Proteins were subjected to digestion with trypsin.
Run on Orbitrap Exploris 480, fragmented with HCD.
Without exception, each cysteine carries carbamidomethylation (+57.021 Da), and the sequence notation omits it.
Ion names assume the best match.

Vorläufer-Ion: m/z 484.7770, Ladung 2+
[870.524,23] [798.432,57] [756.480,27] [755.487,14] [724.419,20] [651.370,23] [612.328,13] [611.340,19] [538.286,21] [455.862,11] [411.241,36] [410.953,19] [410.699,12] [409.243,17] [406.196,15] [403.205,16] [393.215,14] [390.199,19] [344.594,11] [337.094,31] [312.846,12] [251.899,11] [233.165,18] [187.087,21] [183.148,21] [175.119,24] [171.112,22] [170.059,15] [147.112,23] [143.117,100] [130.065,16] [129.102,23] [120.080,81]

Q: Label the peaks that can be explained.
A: [(147.112, "y1 +K"), (409.243, "y3 +YV"), (538.286, "y4 +E"), (651.370, "y5 +L"), (798.432, "y6 +F"), (171.112, "b2 +AV"), (129.102, "y1-H2O"), (143.117, "a2"), (390.199, "internal FLE"), (406.196, "internal LEY"), (120.080, "F immonium")]

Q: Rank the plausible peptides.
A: AVFLEYVK
Certainty: firm

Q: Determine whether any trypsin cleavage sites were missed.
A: No missed cleavages.

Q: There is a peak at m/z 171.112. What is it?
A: The m/z 171.112 peak is b2, meaning the first 2 residues (AV), charge 1+.

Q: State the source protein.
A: Protein kinase domain-containing protein (mtk-1, Q960A2), residues 404 to 411.

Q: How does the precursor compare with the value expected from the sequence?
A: theoretical_mz=484.7762; error=+1.6 ppm.